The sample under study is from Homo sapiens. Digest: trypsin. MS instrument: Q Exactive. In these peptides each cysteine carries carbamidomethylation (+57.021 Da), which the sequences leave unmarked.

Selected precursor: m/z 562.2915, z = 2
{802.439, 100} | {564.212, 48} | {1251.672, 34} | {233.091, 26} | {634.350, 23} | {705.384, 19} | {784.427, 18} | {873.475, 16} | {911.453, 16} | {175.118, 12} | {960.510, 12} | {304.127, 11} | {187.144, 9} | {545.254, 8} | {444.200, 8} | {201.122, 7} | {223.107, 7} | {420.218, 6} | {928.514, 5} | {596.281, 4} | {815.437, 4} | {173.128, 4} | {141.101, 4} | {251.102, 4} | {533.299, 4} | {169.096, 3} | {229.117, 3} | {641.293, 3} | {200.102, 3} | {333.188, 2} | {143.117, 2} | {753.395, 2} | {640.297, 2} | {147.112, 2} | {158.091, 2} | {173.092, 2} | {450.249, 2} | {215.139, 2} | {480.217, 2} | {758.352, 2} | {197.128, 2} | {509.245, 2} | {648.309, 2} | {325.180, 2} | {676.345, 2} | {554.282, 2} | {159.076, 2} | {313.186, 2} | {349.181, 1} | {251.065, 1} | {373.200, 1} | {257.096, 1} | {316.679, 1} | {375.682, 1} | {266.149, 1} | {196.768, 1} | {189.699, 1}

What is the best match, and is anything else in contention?
YSAPATLSSRA, 99%

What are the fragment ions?
802.439 y_8; 233.091 b_2-H2O; 634.350 y_6; 705.384 y_7; 784.427 y_8-H2O; 873.475 y_9; 960.510 y_10; 304.127 b_3-H2O; 187.144 internal-TL-CO; 201.122 internal-LS; 223.107 a_2; 420.218 y_4; 173.128 internal-LS-CO; 141.101 internal-AP-CO; 251.102 b_2; 533.299 y_5; 169.096 internal-AP; 333.188 y_3; 173.092 internal-AT; 215.139 internal-TL; 197.128 internal-TL-H2O; 159.076 internal-SA

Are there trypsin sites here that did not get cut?
1 (after R10).

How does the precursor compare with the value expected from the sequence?
Calc. m/z 562.2907, error +1.3 ppm.

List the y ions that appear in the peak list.
y3, y4, y5, y6, y7, y8, y9 and y10.